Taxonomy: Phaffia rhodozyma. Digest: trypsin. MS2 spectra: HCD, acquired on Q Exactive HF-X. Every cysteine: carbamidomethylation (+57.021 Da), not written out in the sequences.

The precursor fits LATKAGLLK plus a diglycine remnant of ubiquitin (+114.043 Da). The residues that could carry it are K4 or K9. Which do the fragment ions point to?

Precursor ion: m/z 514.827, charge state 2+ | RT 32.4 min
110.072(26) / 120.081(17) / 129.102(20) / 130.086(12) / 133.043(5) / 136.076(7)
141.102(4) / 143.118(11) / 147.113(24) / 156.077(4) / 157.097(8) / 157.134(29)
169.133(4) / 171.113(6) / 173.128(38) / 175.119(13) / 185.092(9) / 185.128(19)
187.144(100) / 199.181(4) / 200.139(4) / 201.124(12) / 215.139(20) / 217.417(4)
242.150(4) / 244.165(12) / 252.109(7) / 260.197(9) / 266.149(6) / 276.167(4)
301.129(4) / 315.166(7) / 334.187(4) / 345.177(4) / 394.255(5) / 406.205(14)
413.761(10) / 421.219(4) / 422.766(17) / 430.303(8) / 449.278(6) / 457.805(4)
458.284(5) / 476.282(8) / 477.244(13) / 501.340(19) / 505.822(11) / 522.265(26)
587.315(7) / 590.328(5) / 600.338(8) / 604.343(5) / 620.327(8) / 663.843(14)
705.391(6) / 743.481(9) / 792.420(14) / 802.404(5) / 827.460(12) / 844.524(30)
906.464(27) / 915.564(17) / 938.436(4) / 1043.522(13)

The peptide is LATK[GG]AGLLK, with the modification on K4. y1 at 147.113, y2 at 260.197 and y5 at 501.340 can be explained by K4 but not by K9.

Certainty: very high
Matched peaks: 147.113 is y1, 260.197 is y2, 430.303 is y4, 501.340 is y5, 743.481 is y6, 844.524 is y7, 422.766 is y7^2, 915.564 is y8, 458.284 is y8^2, 185.128 is b2, 129.102 is y1-18, 130.086 is y1-17, 413.761 is y7-18^2, 449.278 is y8-18^2, 157.134 is a2, 505.822 is prec-18^2, 242.150 is int(AGL)
Likely co-fragmented peptide: TLSPVHNSTQSLTR [z=3] - 175.119 is y1, 215.139 is b2, 276.167 is y2, 476.282 is y4, 604.343 is y5, 705.391 is y6, 792.420 is y7, 906.464 is y8, 1043.522 is y9